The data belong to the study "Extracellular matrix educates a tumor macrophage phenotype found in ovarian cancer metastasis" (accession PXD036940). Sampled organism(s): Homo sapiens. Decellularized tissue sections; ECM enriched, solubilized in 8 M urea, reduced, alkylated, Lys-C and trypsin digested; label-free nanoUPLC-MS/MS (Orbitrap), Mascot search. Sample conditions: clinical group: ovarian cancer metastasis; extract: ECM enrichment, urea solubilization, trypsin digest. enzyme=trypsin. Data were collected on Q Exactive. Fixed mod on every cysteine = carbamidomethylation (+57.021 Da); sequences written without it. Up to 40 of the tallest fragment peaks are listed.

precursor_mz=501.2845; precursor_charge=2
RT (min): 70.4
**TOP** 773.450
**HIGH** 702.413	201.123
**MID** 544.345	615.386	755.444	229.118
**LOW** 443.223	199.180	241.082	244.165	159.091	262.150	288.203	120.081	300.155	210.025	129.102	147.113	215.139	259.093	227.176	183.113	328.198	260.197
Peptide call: DLASAGNLLK
Confidence: almost certain, 99%
Could also be: nothing close
Formula: C43H76N12O15
Calculated monoisotopic mass: 1000.5553 Da
Precursor error: -0.9 ppm
Matched intensity: 90%
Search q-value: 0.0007
Order taken from the database: D1-L2, G6-L8
Annotated peaks: 147.113 y1 +K, 260.197 y2 +L, 544.345 y5 +GNL, 615.386 y6 +A, 702.413 y7 +S, 773.450 y8 +A, 229.118 b2 +DL, 300.155 b3 +A, 129.102 y1-18, 755.444 y8-18, 201.123 a2, 199.180 int LL-28, 227.176 int LL